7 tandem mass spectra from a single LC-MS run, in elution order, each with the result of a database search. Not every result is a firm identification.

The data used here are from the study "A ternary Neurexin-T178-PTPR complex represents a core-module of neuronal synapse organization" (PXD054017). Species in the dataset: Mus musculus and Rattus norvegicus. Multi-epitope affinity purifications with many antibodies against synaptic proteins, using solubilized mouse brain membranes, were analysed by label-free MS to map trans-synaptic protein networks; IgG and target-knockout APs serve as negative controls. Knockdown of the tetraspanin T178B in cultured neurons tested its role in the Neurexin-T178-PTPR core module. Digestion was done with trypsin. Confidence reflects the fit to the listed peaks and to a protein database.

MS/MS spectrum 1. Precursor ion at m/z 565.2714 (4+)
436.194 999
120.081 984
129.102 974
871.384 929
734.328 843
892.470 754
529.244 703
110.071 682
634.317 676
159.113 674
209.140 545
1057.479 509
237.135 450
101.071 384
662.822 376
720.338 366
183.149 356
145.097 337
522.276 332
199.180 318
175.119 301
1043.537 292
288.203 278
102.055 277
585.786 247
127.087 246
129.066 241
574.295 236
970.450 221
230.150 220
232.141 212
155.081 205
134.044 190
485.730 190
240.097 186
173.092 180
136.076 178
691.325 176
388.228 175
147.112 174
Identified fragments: {"175.119": "y1+", "232.141": "y2+", "388.228": "y4+", "574.295": "y6+", "734.328": "y7+", "871.384": "y8+", "436.194": "y8++", "970.450": "y9+", "485.730": "y9++", "1057.479": "y10+", "529.244": "y10++", "585.786": "y11++", "662.822": "y13++", "720.338": "y14++", "230.150": "b2+", "634.317": "b5+", "127.087": "internal-GP-CO", "129.066": "internal-AG", "155.081": "internal-GP", "209.140": "internal-VH-CO", "237.135": "internal-VH", "101.071": "immonium Q", "102.055": "immonium E", "110.071": "immonium H", "120.081": "immonium F"}
Sequence: TKEQFGQDGPISVHC(cam)S(fo)AGVGR
Reliability: probable, 85%

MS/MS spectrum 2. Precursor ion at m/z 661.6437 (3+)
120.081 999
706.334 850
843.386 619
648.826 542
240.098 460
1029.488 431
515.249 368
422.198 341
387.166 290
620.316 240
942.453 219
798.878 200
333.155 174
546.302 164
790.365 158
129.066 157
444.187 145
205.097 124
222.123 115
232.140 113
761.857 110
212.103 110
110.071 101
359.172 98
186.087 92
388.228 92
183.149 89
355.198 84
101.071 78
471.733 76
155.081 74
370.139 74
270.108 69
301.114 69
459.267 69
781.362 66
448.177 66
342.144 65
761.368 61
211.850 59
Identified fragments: {"232.140": "y2+", "388.228": "y4+", "459.267": "y5+", "546.302": "y6+", "706.334": "y7+", "843.386": "y8+", "422.198": "y8++", "942.453": "y9+", "471.733": "y9++", "1029.488": "y10+", "515.249": "y10++", "620.316": "y12++", "648.826": "y13++", "798.878": "y16++", "240.098": "b2+", "387.166": "b3+", "444.187": "b4+", "761.368": "y15-H2O++", "761.857": "y15-NH3++", "790.365": "y16-NH3++", "370.139": "b3-NH3+", "212.103": "a2+", "359.172": "a3+", "129.066": "internal-AG", "155.081": "internal-GP", "186.087": "internal-GQ", "205.097": "internal-FG", "270.108": "internal-DGP", "301.114": "internal-GQD", "333.155": "internal-QFG", "355.198": "internal-GPIS", "101.071": "immonium Q", "110.071": "immonium H", "120.081": "immonium F"}
Sequence: (pyro)-EQFGQDGPISVHC(cam)SAGVGR
Reliability: favoured, 75%

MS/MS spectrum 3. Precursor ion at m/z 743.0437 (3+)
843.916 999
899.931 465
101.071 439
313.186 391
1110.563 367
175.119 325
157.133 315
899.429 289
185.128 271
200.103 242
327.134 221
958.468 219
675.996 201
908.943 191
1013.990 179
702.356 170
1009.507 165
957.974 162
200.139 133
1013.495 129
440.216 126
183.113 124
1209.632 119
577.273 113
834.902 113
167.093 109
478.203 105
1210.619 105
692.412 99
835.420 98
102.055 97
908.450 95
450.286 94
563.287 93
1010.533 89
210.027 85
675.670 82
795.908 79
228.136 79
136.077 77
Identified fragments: {"175.119": "y1+", "450.286": "y3+", "692.412": "y5+", "1009.507": "y8+", "1110.563": "y9+", "1209.632": "y10+", "702.356": "y11++", "843.916": "y14++", "908.450": "y15++", "957.974": "y16++", "185.128": "b2+", "313.186": "b3+", "834.902": "y14-H2O++", "835.420": "y14-NH3++", "899.429": "y15-H2O++", "899.931": "y15-NH3++", "1013.495": "y17-NH3++", "157.133": "a2+", "200.103": "internal-AQ", "200.139": "internal-QV-CO", "228.136": "internal-QV", "478.203": "internal-PGEH(cam)", "577.273": "internal-PGEH(cam)V", "101.071": "immonium Q", "102.055": "immonium E", "908.943": "y15++ isotope", "958.468": "y16++ isotope", "1013.990": "y17-NH3++ isotope"}
Sequence: LAQVEPGEH(cam)VTGMELEFKR
Reliability: favoured, 75%

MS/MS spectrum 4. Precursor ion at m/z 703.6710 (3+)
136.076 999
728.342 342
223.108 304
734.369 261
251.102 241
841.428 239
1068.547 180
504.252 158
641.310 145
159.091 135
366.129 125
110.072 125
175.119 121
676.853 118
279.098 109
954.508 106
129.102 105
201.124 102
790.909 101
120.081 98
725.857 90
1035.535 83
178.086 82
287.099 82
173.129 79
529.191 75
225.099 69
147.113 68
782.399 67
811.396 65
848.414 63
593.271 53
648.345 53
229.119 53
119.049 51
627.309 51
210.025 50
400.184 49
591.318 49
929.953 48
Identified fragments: {"175.119": "y1+", "504.252": "y5+", "641.310": "y6+", "728.342": "y7+", "841.428": "y8+", "954.508": "y9+", "1068.547": "y10+", "591.318": "y11++", "648.345": "y12++", "676.853": "y13++", "734.369": "y14++", "790.909": "y15++", "848.414": "y16++", "929.953": "y17++", "251.102": "b2+", "529.191": "b4+", "725.857": "y14-NH3++", "782.399": "y15-NH3++", "223.108": "a2+", "173.129": "internal-LS-CO", "201.124": "internal-LS", "225.099": "internal-SH", "229.119": "internal-DL", "279.098": "internal-YD", "287.099": "internal-N(deam)GN", "366.129": "internal-SYD", "400.184": "internal-LN(deam)GN", "110.072": "immonium H", "136.076": "immonium Y"}
Sequence: YSYDLN(deam)GNINLLSHGNSAR
Reliability: secure, 98%

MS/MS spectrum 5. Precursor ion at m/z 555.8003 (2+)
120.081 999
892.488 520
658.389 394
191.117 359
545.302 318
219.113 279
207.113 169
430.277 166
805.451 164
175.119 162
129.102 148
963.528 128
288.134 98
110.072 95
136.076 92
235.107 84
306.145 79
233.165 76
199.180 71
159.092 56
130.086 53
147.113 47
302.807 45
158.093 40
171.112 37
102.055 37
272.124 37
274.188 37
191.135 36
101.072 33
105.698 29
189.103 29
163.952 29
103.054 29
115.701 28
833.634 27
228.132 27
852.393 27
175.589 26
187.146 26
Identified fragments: {"175.119": "y1+", "274.188": "y2+", "430.277": "y3+", "545.302": "y4+", "658.389": "y5+", "805.451": "y6+", "892.488": "y7+", "963.528": "y8+", "219.113": "b2+", "306.145": "b3+", "158.093": "y1-NH3+", "288.134": "b3-H2O+", "191.117": "a2+", "207.113": "internal-SF-CO", "235.107": "internal-SF", "272.124": "internal-DK(fo)", "120.081": "immonium F"}
Sequence: FASFIDK(fo)VR
Reliability: probable, 90%

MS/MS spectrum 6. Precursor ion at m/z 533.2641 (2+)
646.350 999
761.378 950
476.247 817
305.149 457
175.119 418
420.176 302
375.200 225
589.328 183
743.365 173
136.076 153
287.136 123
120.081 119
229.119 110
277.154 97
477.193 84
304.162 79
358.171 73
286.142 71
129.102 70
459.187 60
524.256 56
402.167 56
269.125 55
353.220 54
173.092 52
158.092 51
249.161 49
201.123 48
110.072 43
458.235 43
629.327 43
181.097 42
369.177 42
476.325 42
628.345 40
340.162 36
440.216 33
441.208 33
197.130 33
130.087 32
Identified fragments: {"175.119": "y1+", "304.162": "y2+", "375.200": "y3+", "476.247": "y4+", "589.328": "y5+", "646.350": "y6+", "761.378": "y7+", "305.149": "b2+", "420.176": "b3+", "477.193": "b4+", "158.092": "y1-NH3+", "358.171": "y3-NH3+", "458.235": "y4-H2O+", "628.345": "y6-H2O+", "629.327": "y6-NH3+", "743.365": "y7-H2O+", "287.136": "b2-H2O+", "402.167": "b3-H2O+", "459.187": "b4-H2O+", "277.154": "a2+", "524.256": "prec-H2O++", "173.092": "internal-TA", "201.123": "internal-LD-CO", "229.119": "internal-LD", "286.142": "internal-LDG", "136.076": "immonium Y"}
Sequence: (fo)-YLDGLTAER
Reliability: probable, 85%

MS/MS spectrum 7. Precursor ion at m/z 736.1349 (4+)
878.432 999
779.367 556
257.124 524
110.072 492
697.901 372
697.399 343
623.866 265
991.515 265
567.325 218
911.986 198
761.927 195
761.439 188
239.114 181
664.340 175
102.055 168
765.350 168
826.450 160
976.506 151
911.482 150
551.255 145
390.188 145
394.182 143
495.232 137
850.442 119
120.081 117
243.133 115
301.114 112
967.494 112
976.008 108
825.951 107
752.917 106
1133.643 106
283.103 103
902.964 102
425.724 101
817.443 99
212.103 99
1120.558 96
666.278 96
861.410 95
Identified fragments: {"697.901": "y12++", "761.927": "y13++", "826.450": "y14++", "911.986": "y16++", "976.506": "y17++", "551.255": "b5+", "664.340": "b6+", "752.917": "y13-H2O++", "817.443": "y14-H2O++", "902.964": "y16-H2O++", "967.494": "y17-H2O++", "257.124": "internal-AAN", "301.114": "internal-EGN", "102.055": "immonium E", "110.072": "immonium H", "120.081": "immonium F"}
Sequence: LGEHNINVLEGNEQFIDAANIIKHPK(fo)
Reliability: uncertain, 40%